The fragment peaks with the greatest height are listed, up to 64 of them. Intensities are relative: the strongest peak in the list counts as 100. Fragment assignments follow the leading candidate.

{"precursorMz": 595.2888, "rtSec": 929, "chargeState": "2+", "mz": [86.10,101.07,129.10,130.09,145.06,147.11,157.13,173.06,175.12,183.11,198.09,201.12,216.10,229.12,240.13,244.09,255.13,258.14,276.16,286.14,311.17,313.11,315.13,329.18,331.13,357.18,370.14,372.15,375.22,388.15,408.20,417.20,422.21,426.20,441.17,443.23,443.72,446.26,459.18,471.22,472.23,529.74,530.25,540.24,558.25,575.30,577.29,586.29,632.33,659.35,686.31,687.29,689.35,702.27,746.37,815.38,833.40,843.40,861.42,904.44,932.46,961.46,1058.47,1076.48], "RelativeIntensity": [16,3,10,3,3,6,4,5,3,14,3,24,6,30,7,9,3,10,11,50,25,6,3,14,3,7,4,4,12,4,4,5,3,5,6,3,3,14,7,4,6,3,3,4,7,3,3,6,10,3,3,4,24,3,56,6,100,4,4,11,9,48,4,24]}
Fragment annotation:
147.11 → y1
276.16 → y2
375.22 → y3
446.26 → y4
575.30 → y5
632.33 → y6
689.35 → y7
746.37 → y8
833.40 → y9
417.20 → y9²⁺
904.44 → y10
961.46 → y11
1076.48 → y12
229.12 → b2
286.14 → b3
357.18 → b4
558.25 → b7
129.10 → y1-H2O
130.09 → y1-NH3
408.20 → y9-H2O²⁺
443.72 → y10-H2O²⁺
472.23 → y11-H2O²⁺
1058.47 → y12-H2O
529.74 → y12-H2O²⁺
426.20 → b5-H2O
540.24 → b7-H2O
201.12 → a2
258.14 → a3
329.18 → a4
530.25 → a7
145.06 → internal SG
173.06 → internal DG
198.09 → internal GAS-H2O
216.10 → internal GAS
244.09 → internal DGA
315.13 → internal GGEA
331.13 → internal DGAS
86.10 → imm(L/I)
Assignment: LDGASGGGEAVEK [secure]
Chemical formula: C48H80N14O21
Mass error: +0.7 ppm

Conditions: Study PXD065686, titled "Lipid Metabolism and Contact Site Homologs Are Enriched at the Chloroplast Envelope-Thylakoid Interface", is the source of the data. Organism of origin: Lathyrus oleraceus. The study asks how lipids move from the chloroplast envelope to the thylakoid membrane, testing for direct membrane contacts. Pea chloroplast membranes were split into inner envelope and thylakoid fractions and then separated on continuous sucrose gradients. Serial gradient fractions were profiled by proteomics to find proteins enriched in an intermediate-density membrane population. The digest was prepared with trypsin. The instrument was Orbitrap Eclipse.